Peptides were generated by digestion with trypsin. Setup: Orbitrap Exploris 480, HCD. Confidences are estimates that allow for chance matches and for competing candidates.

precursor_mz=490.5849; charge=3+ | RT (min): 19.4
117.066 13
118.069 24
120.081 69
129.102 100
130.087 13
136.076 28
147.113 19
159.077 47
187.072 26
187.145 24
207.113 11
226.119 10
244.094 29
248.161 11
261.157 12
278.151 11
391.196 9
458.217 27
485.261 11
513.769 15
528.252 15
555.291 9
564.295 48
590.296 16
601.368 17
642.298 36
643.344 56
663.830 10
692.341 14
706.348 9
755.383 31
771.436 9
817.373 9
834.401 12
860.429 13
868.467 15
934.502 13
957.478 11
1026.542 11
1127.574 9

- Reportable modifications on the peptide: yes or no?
  No, there is none to report.

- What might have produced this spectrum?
  DAGVTGTLLNHSER
Reliability: firm

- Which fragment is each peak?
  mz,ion
159.077,a2
187.072,b2
244.094,b3
391.196,y3
485.261,y8^2
513.769,y9^2
528.252,y4
555.291,y10-H2O^2
564.295,y10^2
642.298,y5
755.383,y6
868.467,y7
1026.542,y9
1127.574,y10

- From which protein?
  Triosephosphate isomerase (tpiA, Q6LZE2, Methanococcus maripaludis), residues 34 to 47.

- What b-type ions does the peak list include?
  b2 and b3.